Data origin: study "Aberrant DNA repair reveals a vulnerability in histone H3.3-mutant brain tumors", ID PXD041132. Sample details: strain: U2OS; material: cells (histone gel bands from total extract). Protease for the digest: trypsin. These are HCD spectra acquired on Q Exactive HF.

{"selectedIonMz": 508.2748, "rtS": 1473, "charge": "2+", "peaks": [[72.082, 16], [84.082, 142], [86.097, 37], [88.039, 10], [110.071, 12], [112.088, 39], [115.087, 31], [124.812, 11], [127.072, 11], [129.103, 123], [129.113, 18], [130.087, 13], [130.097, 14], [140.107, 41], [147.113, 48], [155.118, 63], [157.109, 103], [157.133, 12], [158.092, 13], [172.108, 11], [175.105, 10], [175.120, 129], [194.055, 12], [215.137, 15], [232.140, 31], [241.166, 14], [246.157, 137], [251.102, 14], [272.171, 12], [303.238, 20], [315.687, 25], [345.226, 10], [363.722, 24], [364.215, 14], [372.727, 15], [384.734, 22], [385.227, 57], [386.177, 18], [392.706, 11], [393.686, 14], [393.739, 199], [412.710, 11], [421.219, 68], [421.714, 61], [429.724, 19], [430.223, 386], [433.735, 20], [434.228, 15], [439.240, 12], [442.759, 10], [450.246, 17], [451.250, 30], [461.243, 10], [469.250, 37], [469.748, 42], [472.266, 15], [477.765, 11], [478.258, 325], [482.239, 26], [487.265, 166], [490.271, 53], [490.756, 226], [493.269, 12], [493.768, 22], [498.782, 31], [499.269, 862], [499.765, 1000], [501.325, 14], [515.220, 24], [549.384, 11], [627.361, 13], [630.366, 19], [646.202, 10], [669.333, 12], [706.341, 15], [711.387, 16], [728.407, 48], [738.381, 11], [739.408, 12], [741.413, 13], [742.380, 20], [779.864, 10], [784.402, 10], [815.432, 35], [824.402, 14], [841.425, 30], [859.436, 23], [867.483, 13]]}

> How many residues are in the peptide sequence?
Length: 8 residues.

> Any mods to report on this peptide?
No, none to report.

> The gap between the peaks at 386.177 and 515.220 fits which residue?
Gap 129.043: glutamate (E), residue mass 129.043.

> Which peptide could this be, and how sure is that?
NDRELRGR (probable, 95%)

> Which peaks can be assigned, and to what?
precursor-H2O++ 499.27; y6++ 393.74; y1 175.12; y1-H2O 157.11; b7++ 421.22; y6-NH3++ 385.23; imm(R-NH3) 112.09; imm(L/I) 86.10; y2 232.14; y7++ 451.25; b7 841.43; y5++ 315.69; b4 515.22; y6-H2O++ 384.73; y5 630.37; b3 386.18; imm(R) 129.11; b7-NH3 824.40; y4 501.33; y1-NH3 158.09; b6++ 392.71; imm(D) 88.04; b6 784.40

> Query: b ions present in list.
b3, b4, b6 and b7.

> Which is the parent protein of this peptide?
U6 snRNA-associated Sm-like protein LSm3 (LSM3, P62310), residues 35 to 42.

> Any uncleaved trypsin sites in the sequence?
The missed-cleavage count is 2, with no cut after R3 and R6.